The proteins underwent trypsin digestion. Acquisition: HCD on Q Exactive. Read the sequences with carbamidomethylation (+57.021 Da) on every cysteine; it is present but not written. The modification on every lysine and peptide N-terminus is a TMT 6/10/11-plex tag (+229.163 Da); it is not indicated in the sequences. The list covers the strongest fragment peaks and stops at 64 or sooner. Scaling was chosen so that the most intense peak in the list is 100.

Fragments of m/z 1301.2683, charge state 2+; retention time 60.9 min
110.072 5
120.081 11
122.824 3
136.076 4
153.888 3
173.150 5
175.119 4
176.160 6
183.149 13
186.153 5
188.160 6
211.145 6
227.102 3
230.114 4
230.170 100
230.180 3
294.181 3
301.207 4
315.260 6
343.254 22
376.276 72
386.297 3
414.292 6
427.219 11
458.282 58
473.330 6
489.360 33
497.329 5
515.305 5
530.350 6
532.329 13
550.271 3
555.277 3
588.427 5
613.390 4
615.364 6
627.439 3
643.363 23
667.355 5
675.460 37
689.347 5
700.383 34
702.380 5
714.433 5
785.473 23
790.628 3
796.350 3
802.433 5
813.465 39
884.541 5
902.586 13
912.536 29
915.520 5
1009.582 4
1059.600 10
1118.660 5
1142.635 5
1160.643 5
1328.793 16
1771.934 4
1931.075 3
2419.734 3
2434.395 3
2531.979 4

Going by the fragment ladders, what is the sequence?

The precursor sits at m/z 1301.2683 with charge 2+, so the neutral mass is 2600.522 Da.

y ladder as read from the C-terminus, with water plus a proton (19.018) as the base:
y1 376.276: +357.258 = K(+229.16)
y2 489.360: +113.084 = L/I
y3 588.427: +99.067 = V
y4 675.460: +87.033 = S
y6 902.586: +227.126 = a gap that could be A + R, or L/I + N, or Q + V
y8 1118.660: +216.074 = a gap that could be D + T, or E + S
y10 1328.793: +210.133 = a gap that could be L/I + P
Gap between the last y ion and the whole peptide (MH+): 1272.74 = a gap of unknown composition

b series | from N-terminus | start H+ (1.007):
b1 343.254: +342.247 = L/I with the terminal +229.16
b2 458.282: +115.028 = maybe D
b3 515.305: +57.023 = G
b4 643.363: +128.058 = Q
b5 700.383: +57.020 = G
b6 813.465: +113.082 = L/I
b7 912.536: +99.071 = V
b8 1059.600: +147.064 = F
b9 1160.643: +101.043 = T

Joining the ladders at b 1160.643 and y 1328.793: 113.10 = L/I

So far the sequence reads L<115.028>GQGLVFTL<210.133><216.074><227.126>SVLK, with masses in place of the unread parts. L is written for L/I.

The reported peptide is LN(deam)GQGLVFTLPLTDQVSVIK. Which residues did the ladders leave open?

N(deam) accounts for the 115.028 gap (calc. 115.027).
PL accounts for the 210.133 gap (calc. 210.137).
TD accounts for the 216.074 gap (calc. 216.075).
QV accounts for the 227.126 gap (calc. 227.127).
Total: 2600.519 Da calculated, 2600.522 Da from the precursor.

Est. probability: 99%
Peak annotations:
230.170 → whole tag
376.276 → y1
458.282 → b2
813.465 → b6
675.460 → y4
700.383 → b5
489.360 → y2
912.536 → b7
785.473 → a6
643.363 → b4
343.254 → b1
1328.793 → y10
902.586 → y6
183.149 → LP-CO internal
427.219 → PLTD internal
120.081 → imm(F)
1059.600 → b8
315.260 → a1
211.145 → LP internal
615.364 → a4
884.541 → a7
588.427 → y3
1142.635 → b9-H2O
1160.643 → b9
515.305 → b3
1118.660 → y8
555.277 → PLTDQ internal